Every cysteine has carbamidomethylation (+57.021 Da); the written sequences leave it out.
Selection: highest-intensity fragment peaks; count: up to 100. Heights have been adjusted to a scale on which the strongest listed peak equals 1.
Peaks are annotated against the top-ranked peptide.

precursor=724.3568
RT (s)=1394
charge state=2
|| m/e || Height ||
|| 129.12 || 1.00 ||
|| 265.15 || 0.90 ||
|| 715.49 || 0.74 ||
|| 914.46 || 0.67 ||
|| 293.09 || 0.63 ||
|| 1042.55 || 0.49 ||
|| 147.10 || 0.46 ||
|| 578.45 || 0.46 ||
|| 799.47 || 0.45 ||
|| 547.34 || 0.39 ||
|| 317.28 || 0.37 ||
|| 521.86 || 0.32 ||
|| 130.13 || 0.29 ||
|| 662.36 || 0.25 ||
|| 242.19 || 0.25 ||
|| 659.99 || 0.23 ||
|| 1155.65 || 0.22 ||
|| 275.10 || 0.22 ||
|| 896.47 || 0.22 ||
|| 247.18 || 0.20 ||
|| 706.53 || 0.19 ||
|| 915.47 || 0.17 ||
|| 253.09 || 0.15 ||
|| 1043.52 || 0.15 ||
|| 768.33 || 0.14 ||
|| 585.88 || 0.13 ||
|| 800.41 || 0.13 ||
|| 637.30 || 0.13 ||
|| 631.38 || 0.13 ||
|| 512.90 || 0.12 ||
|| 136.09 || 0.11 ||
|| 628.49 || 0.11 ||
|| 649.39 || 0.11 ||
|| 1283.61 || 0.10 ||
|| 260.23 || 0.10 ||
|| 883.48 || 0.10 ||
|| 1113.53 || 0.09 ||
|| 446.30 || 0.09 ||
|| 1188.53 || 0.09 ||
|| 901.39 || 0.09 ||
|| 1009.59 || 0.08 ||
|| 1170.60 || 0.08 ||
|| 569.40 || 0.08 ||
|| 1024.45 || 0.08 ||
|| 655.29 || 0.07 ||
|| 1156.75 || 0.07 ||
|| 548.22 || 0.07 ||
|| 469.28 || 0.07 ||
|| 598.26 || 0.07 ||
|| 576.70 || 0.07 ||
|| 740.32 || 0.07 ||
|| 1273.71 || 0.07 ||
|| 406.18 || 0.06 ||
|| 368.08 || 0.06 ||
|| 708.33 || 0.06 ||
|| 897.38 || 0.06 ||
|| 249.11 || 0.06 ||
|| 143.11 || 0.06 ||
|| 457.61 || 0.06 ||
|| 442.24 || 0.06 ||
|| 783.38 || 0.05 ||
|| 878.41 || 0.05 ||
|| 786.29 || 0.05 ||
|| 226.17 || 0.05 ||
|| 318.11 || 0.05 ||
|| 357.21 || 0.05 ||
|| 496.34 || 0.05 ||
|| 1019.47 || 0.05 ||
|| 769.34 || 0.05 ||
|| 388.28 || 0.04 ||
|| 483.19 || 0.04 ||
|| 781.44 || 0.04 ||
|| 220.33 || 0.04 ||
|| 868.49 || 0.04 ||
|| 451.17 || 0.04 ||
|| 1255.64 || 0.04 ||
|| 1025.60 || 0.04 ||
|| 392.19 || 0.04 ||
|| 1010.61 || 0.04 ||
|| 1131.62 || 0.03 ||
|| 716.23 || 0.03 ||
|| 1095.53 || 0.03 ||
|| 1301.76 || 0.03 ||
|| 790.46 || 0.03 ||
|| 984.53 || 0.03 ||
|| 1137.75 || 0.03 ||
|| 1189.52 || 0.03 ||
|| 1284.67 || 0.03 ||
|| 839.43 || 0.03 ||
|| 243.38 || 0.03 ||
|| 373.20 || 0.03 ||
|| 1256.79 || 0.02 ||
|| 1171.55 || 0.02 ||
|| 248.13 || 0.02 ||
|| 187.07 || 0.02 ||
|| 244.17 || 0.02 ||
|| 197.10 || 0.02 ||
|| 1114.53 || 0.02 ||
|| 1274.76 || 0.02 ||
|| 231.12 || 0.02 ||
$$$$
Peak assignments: 129.12 -> y1-H2O, 136.09 -> imm. Y, 147.10 -> y1, 242.19 -> y2-H2O, 260.23 -> y2, 265.15 -> a2, 275.10 -> b2-H2O, 293.09 -> b2, 317.28 -> y3, 388.28 -> b3-H2O, 406.18 -> b3, 446.30 -> y4, 512.90 -> y9-H2O 2+, 521.86 -> y9 2+, 547.34 -> y5, 548.22 -> y5 M+1, 569.40 -> y10-H2O 2+, 578.45 -> y10 2+, 631.38 -> b5-H2O, 649.39 -> b5, 659.99 -> y11 2+, 662.36 -> y6, 715.49 -> parent-H2O 2+, 768.33 -> b6-H2O, 781.44 -> y7-H2O, 786.29 -> b6, 799.47 -> y7, 800.41 -> y7 M+1, 883.48 -> b7-H2O, 896.47 -> y8-H2O, 901.39 -> b7, 914.46 -> y8, 915.47 -> y8 M+1, 984.53 -> b8-H2O, 1024.45 -> y9-H2O, 1042.55 -> y9, 1043.52 -> y9 M+1, 1113.53 -> b9-H2O, 1131.62 -> b9, 1155.65 -> y10, 1156.75 -> y10 M+1, 1170.60 -> b10-H2O, 1188.53 -> b10, 1189.52 -> b10 M+1, 1283.61 -> b11-H2O
Top candidate: EYLKDHDTEGLK - 0.99
Molecular formula: C63H98N16O23
Precursor error: -0.0 ppm
Matched intensity: 76%
Bonds covered: 11 of 11
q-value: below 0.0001
Source protein: Isocitrate dehydrogenase [NADP] (MSMEG_1654, A0QSZ3)
Neutral mass: 1446.699 Da
Order taken from the database: none

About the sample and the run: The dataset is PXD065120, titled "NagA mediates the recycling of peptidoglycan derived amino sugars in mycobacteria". The biological material was derived from Mycolicibacterium smegmatis. The sample: material: whole cells; medium: Middlebrook 7H9; time: mid-exponential phase (OD600 0.8); genotype: nagA deletion mutant. The proteins were cleaved with trypsin. Tandem mass spectra were obtained on Orbitrap Fusion. Fragment m/z values are accurate only to about 0.5.